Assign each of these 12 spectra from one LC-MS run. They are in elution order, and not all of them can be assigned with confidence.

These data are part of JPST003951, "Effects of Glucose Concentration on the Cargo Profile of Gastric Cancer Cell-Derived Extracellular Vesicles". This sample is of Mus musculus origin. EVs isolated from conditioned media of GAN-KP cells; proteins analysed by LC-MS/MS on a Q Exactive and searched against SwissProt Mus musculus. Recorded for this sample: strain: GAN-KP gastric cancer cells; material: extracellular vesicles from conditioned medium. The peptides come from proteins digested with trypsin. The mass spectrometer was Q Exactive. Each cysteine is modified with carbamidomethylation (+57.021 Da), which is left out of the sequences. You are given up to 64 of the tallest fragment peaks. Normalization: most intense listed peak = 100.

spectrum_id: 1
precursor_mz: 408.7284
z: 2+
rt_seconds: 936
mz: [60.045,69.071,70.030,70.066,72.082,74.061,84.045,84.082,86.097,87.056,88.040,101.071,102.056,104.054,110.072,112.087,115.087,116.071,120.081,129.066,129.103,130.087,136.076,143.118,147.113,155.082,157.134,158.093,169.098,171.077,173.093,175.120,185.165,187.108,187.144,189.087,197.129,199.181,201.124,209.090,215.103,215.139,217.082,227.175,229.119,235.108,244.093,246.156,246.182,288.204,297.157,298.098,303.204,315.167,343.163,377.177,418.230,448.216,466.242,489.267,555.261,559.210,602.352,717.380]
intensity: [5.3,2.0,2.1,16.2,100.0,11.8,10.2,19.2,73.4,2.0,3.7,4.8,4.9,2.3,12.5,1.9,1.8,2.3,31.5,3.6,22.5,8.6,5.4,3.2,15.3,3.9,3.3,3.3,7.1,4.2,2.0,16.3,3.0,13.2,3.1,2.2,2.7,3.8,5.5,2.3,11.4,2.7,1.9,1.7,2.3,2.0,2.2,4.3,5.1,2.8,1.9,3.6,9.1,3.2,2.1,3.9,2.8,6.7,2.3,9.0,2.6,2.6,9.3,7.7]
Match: VDIADGVK
How sure: 99%
Also possible: none close
Matched peaks:
  72.082 imm V
  84.082 imm K-17
  86.097 imm L/I
  88.040 imm D
  129.103 y1-18
  130.087 y1-17
  147.113 y1
  187.108 a2
  201.124 DI-28 internal
  215.103 b2
  229.119 DI internal
  244.093 ADG internal
  246.182 y2
  303.204 y3
  343.163 ADGV internal
  418.230 y4
  489.267 y5
  602.352 y6
  717.380 y7

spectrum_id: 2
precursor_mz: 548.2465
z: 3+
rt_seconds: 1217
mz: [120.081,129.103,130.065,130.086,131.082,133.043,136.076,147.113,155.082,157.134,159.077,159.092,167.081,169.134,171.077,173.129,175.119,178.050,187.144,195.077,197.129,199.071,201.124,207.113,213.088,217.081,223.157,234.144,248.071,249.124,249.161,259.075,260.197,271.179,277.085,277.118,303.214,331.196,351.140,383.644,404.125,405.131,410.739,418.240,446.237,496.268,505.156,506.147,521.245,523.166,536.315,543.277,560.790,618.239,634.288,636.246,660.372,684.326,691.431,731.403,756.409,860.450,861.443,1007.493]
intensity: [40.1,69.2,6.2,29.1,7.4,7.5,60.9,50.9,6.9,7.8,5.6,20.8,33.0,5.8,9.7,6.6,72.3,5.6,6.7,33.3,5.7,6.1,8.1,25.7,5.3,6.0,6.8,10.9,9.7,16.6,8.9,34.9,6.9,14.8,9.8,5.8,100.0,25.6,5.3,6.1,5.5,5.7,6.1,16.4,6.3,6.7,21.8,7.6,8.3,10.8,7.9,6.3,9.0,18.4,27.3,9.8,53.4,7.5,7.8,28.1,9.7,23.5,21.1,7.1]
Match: QM[+15.9949]SCLM[+15.9949]EALEDKR
How sure: 99%
Also possible: none close
Matched peaks:
  133.043 imm C(cam)
  175.119 y1
  259.075 b2-17
  303.214 y2
  418.240 y3
  505.156 b4-18
  506.147 b4-17
  523.166 b4
  560.790 y9^2
  618.239 b5-18
  636.246 b5
  660.372 y5
  684.326 y11^2
  731.403 y6
  860.450 y7
  1007.493 y8

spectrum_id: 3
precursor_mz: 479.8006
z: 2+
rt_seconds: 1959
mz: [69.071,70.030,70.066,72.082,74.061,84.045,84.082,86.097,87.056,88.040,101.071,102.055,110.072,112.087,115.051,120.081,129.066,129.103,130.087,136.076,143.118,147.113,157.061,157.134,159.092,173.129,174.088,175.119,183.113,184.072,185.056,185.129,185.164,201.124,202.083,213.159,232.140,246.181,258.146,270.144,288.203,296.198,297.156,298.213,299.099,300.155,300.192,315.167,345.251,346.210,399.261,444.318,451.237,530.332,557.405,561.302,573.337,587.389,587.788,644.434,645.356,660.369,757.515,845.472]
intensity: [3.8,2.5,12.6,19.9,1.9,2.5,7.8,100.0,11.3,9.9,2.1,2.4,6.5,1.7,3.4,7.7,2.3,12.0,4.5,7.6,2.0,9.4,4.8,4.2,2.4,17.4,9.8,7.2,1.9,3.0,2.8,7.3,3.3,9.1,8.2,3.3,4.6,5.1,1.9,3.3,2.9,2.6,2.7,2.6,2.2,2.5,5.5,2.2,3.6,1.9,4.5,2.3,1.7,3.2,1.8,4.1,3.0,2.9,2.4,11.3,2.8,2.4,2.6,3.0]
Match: NSISLVVVK
How sure: 99%
Also possible: none close
Matched peaks:
  72.082 imm V
  84.082 imm K-17
  86.097 imm L/I
  87.056 a1
  129.103 y1-18
  130.087 y1-17
  147.113 y1
  173.129 SI-28 internal
  174.088 a2
  183.113 SI-18 internal
  184.072 b2-18
  185.056 b2-17
  185.164 LV-28 internal
  201.124 SI internal
  202.083 b2
  213.159 LV internal
  246.181 y2
  297.156 b3-18
  298.213 VVV internal
  300.192 SLV internal
  315.167 b3
  345.251 y3
  399.261 SLVV internal
  444.318 y4
  557.405 y5
  644.434 y6
  757.515 y7

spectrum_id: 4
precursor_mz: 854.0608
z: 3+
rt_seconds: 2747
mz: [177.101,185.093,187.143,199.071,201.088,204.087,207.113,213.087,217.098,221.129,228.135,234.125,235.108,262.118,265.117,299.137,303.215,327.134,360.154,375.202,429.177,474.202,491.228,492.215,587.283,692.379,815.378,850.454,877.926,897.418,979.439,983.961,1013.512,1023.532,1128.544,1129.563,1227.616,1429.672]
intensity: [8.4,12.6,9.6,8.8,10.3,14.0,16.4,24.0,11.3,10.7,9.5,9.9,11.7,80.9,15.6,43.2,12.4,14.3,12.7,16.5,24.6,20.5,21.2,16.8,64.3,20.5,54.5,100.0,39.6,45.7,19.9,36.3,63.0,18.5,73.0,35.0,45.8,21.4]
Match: ETFNLYYAESDVDYGTNFQKR
How sure: 90%
Also possible: none close
Matched peaks:
  201.088 AE internal
  207.113 YA-28 internal
  213.087 b2-18
  228.135 NL internal
  234.125 FN-28 internal
  235.108 YA internal
  262.118 FN internal
  299.137 YY-28 internal
  303.215 y2
  327.134 YY internal
  360.154 b3-18
  375.202 FNL internal
  474.202 b4-18
  491.228 TNFQ internal
  492.215 b4
  587.283 b5-18
  692.379 y5
  815.378 y14^2
  850.454 y7
  1013.512 y8
  1128.544 y9
  1227.616 y10
  1429.672 y12

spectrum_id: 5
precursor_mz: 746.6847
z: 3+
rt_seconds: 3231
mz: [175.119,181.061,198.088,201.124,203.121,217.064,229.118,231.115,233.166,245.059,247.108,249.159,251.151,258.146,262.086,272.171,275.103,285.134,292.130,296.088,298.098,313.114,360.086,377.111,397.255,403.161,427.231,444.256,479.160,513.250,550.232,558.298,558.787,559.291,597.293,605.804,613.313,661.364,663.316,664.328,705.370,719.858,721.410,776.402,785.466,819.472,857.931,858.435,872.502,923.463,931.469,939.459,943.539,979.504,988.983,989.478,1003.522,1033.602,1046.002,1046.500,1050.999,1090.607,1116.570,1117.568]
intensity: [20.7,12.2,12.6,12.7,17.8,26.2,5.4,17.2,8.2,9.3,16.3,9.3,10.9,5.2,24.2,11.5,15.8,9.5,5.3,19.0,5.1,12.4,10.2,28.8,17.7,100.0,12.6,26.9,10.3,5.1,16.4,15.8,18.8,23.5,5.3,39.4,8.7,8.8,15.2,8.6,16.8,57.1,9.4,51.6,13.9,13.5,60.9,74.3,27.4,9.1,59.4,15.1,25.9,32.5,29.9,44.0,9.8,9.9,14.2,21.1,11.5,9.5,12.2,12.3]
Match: M[+15.9949]NDFYILDRDSFFNPATR
How sure: 99%
Also possible: none close
Matched peaks:
  175.119 y1
  198.088 b2-64
  245.059 b2-17
  262.086 b2
  313.114 b3-64
  360.086 b3-17
  377.111 b3
  427.231 y4-17
  444.256 y4
  558.298 y5
  597.293 y10-17^2
  605.804 y10^2
  663.316 y11^2
  705.370 y6
  719.858 y12^2
  776.402 y13^2
  857.931 y14^2
  858.435 y14^2 isotope
  931.469 y15^2
  939.459 y8
  988.983 y16^2
  989.478 y16^2 isotope
  1046.002 y17^2
  1046.500 y17^2 isotope

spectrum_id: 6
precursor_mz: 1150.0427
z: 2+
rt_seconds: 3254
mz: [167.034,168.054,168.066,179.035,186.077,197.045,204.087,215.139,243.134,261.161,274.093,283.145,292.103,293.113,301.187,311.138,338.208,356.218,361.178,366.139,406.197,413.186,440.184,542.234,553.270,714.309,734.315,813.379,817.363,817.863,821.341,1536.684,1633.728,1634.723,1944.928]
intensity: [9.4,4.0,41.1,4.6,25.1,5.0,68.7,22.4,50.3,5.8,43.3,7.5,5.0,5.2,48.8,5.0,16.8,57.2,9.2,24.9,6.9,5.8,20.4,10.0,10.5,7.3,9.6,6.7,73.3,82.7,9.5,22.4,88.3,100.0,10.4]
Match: ELLFYPPSMEATVSGESCPGK
How sure: 90%
Also possible: none close
Matched peaks:
  215.139 a2
  243.134 b2
  261.161 LF internal
  283.145 FY-28 internal
  301.187 y3
  311.138 FY internal
  338.208 b3-18
  356.218 b3
  413.186 PPSM internal
  734.315 y7
  817.363 y16^2
  817.863 y16^2 isotope
  821.341 y8
  1633.728 y16
  1634.723 y16 isotope

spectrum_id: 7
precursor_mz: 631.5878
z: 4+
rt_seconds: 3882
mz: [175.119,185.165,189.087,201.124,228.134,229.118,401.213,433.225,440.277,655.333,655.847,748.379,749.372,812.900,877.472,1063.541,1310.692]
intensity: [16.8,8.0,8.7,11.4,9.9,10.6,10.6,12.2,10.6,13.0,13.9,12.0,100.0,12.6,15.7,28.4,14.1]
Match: TSVASQLLVEWFVWKPNHPER
How sure: 90%
Also possible: none close
Matched peaks:
  175.119 y1
  189.087 b2
  201.124 VE-28 internal
  229.118 VE internal
  401.213 y3
  433.225 WFV internal
  655.333 y10^2
  748.379 y11^2
  749.372 y6
  812.900 y12^2
  877.472 y7
  1063.541 y8

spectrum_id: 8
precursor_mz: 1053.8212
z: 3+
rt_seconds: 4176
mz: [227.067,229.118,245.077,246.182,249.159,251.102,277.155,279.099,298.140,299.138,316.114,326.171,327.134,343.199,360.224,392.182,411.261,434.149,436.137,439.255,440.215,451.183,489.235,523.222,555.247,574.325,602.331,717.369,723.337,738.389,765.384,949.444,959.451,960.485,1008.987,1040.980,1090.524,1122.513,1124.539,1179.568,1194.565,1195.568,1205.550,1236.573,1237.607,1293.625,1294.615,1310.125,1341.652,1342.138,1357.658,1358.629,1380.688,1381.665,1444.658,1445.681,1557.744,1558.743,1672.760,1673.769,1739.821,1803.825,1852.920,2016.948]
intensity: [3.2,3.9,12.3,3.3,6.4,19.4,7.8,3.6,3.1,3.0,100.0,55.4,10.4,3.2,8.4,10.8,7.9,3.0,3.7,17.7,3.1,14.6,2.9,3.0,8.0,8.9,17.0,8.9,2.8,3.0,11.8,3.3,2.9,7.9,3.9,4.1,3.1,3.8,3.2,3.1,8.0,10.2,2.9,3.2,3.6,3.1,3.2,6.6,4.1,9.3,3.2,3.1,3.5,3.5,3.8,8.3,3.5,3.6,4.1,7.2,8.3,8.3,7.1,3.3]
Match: AEDYPIDLYYLMDLSYSM[+15.9949]KDDLENVK
How sure: 90%
Also possible: none close
Matched peaks:
  246.182 y2
  316.114 b3
  326.171 PID internal
  343.199 y3-17
  360.224 y3
  392.182 DLY internal
  439.255 PIDL internal
  440.215 LYY internal
  489.235 DYPI internal
  523.222 YLMD internal
  555.247 DLYY internal
  717.369 y6
  765.384 PIDLYY internal
  960.485 y8
  1090.524 y9-17
  1194.565 y10
  1195.568 y10 isotope
  1293.625 y11-64
  1444.658 y12
  1557.744 y13
  1558.743 y13 isotope
  1672.760 y14
  1673.769 y14 isotope
  1739.821 y15-64
  1803.825 y15

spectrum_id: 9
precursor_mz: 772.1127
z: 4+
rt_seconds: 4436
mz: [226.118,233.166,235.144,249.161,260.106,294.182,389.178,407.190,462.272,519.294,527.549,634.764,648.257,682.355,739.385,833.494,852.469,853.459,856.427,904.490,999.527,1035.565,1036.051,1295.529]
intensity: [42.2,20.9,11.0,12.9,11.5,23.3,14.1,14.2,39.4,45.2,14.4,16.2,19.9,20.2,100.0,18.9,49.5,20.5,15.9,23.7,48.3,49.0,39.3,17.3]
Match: YCGSGFHGSDNLFSNMQALFIGYGPAFK
How sure: 90%
Also possible: none close
Matched peaks:
  226.118 GPA internal
  260.106 MQ internal
  294.182 y2
  462.272 y4
  519.294 y5
  648.257 b12^2
  682.355 y6
  739.385 y7
  852.469 y8
  999.527 y9
  1295.529 b12

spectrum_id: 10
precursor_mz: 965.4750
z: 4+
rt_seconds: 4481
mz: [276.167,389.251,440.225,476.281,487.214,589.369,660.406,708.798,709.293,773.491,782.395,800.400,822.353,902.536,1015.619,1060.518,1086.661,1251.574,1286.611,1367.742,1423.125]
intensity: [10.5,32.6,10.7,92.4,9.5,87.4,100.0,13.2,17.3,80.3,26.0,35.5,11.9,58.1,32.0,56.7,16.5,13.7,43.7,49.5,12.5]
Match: APASLCVTPYPEPSECSWKDPEAEAALELALSITR
How sure: 90%
Also possible: none close
Matched peaks:
  276.167 y2
  389.251 y3
  476.281 y4
  589.369 y5
  660.406 y6
  773.491 y7
  782.395 b8-18
  800.400 b8
  902.536 y8
  1015.619 y9
  1060.518 b10
  1086.661 y10
  1286.611 b12

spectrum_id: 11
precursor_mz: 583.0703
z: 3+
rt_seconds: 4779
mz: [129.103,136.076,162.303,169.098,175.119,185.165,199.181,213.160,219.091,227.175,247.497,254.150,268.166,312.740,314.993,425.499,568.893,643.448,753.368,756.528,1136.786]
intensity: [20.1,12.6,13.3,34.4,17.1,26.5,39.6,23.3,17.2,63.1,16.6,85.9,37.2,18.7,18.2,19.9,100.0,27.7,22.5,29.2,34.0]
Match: ATVLLLPAVIIAIKLAK
How sure: 60%
Also possible: something unlisted (prob. 40%)
Matched peaks:
  129.103 y1-18
  169.098 PA internal
  185.165 VL-28 internal
  199.181 LL-28 internal
  213.160 VL internal
  227.175 LL internal
  254.150 b3-18
  268.166 PAV internal
  568.893 y11^2
  643.448 y6
  756.528 y7
  1136.786 y11

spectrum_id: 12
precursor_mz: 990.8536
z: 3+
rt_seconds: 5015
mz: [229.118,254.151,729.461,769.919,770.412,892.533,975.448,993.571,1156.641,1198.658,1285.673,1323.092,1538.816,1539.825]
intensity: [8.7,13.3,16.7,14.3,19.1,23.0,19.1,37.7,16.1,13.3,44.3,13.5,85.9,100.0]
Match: EVTSDSGSIVVSGLTPGVEYTYTIQVLR
How sure: 90%
Also possible: none close
Matched peaks:
  229.118 b2
  254.151 PGV internal
  729.461 y6
  769.919 y13^2
  892.533 y7
  975.448 b10
  993.571 y8
  1156.641 y9
  1285.673 y10
  1538.816 y13
  1539.825 y13 isotope